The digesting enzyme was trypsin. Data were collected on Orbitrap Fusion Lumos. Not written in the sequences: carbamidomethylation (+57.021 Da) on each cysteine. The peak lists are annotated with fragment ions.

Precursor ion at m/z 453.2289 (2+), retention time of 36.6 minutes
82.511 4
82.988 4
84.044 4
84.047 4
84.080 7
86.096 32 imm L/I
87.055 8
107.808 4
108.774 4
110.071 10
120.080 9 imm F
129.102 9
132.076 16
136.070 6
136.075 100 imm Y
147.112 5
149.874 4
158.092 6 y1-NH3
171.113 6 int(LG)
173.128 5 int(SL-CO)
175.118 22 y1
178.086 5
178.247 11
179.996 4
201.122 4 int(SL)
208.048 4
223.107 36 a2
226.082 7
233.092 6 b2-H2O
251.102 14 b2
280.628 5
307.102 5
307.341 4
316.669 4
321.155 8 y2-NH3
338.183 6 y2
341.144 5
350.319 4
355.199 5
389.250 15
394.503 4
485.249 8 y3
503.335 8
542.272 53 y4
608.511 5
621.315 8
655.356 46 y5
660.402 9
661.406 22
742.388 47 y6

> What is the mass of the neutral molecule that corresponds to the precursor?
The m/z less the proton mass (1.00728), all multiplied by 2, is 904.443 Da.

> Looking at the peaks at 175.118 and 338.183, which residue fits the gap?
Gap: 163.065 | Match: tyrosine (Y) | Residue mass: 163.063

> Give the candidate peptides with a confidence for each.
YSLGFYR
Confidence: 99%